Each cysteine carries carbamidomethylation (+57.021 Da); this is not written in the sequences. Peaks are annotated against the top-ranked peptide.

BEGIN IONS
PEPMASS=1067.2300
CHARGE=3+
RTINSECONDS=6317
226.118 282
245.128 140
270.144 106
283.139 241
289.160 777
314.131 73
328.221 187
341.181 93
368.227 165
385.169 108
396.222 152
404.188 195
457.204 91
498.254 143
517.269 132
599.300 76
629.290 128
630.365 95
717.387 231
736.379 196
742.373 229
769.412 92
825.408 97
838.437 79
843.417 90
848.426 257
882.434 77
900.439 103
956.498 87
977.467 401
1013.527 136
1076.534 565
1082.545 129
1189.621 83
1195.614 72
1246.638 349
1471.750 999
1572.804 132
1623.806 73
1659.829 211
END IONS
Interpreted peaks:
y(14): 1471.750
y(3): 289.160
y(10): 1076.534
y(9): 977.467
y(12): 1246.638
PQ internal: 226.118
y(8): 848.426
PQG internal: 283.139
y(7): 717.387
y(16): 1659.829
y(14)++: 736.379
y(4): 404.188
b(3): 328.221
PQGI internal: 396.222
PDTAI internal: 498.254
PF internal: 245.128
y(15): 1572.804
y(5): 517.269
PFPDTA internal: 629.290
PDTA internal: 385.169
PFPD internal: 457.204
b(9): 956.498
y(11): 1189.621
PDTAIT internal: 599.300
PDT internal: 314.131
Ranking: {"TLLPFPDTAITGLSISTPQGIVEMSLLDGGR": "99%"}
Mods: none
Formula: C142H235N35O46S
Precursor mass error: -5.1 ppm
Matched intensity: 79%
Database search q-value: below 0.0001
Source protein: DUF4340 domain-containing protein (NITMOv2_1172, A0A0K2G9H5)
Protein positions: 40-70
Protein's organism: Nitrospira moscoviensis
Neutral mass: 3198.668 Da
Stretches of unproven order: T1-L3, P4-A9, I10-I15, P18-Q19, S25-L26, G29-R31

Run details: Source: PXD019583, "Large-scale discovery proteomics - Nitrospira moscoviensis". The sample material stems from Nitrospira moscoviensis. Recorded for this sample: run type: fraction series; strain: M-1; genome: NZ_CP011801.1; material: cells; medium: NOB mineral salts medium with nitrite; setting: membrane bioreactor, steady state; extract: soluble protein fraction, high pH reversed-phase fractionated; fraction: high pH fraction 8. Digestion was done with trypsin. MS instrument: Q Exactive.